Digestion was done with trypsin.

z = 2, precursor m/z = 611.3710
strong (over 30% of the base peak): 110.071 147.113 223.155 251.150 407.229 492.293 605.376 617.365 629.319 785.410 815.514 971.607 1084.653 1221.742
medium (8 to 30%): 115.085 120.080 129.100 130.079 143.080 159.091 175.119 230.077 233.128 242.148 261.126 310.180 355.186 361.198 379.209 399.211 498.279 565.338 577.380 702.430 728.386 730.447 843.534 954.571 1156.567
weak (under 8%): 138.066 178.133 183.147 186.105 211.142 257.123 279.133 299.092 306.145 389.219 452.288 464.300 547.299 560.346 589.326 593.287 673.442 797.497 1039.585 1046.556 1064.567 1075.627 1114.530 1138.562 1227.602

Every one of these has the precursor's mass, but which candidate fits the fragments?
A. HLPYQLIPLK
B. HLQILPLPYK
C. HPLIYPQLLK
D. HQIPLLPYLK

B

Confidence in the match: high, 99%
Fragment annotation:
110.071: immonium H
129.100: y_1-H2O
147.113: y_1
223.155: a_2
233.128: int. PY-CO
242.148: int. LQ
251.150: b_2
261.126: int. PY
310.180: y_2
361.198: b_3-H2O
379.209: b_3
389.219: y_3-H2O
407.229: y_3
452.288: int. QILP
464.300: a_4
492.293: b_4
577.380: a_5
605.376: b_5
617.365: y_5
702.430: b_6
730.447: y_6
797.497: b_7-H2O
815.514: b_7
843.534: y_7
954.571: y_8-NH3
1075.627: b_9
1221.742: precursor
Probably mixed in: AANDSFAANWGVMVSHR (3+, m/z 611.62): b_2 143.080, y_1 175.119, b_3 257.123, y_3 399.211, y_4 498.279, y_5 629.319, y_6 728.386, y_7 785.410, y_10 1156.567, y_11 1227.602